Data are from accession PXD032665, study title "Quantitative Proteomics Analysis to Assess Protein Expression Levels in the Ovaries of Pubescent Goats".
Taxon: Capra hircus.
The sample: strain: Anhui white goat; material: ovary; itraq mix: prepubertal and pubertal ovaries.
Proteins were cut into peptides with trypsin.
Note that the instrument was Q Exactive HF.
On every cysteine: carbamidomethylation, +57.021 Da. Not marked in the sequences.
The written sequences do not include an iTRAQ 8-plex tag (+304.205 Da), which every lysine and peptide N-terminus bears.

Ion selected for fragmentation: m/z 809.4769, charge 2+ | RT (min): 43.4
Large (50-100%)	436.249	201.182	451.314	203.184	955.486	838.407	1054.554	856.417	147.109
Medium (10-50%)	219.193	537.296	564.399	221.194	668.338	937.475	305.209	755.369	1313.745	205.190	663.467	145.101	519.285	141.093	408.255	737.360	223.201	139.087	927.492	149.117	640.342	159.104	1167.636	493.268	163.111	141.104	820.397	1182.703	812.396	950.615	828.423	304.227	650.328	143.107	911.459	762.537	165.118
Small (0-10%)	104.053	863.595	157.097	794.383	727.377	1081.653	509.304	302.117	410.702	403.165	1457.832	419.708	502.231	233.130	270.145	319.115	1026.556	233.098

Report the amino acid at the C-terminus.
It is lysine (K).

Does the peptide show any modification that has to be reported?
No, there is none to report.

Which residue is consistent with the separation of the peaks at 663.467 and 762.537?
Delta = 99.070; match: valine (V) (residue mass 99.068).

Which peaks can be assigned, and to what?
451.31: y1
564.40: y2
663.47: y3
762.54: y4
950.62: y6
1081.65: y7
1182.70: y8
436.25: b1
537.30: b2
668.34: b3
755.37: b4
856.42: b5
955.49: b6
1054.55: b7
1167.64: b8
519.29: b2-H2O
650.33: b3-H2O
737.36: b4-H2O
838.41: b5-H2O
937.48: b6-H2O
408.26: a1
509.30: a2
640.34: a3
727.38: a4
828.42: a5
927.49: a6
1026.56: a7
104.05: Imm-M
305.21: whole tag

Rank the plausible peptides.
MTMSTVVLK, almost certain, 99%

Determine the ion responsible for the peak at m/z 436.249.
That peak, m/z 436.249, is b1: the first residue (M), charge 1+.

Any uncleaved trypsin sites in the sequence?
The peptide contains none.

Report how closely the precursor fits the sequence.
The error is -3.9 ppm, given a calculated m/z of 809.4800.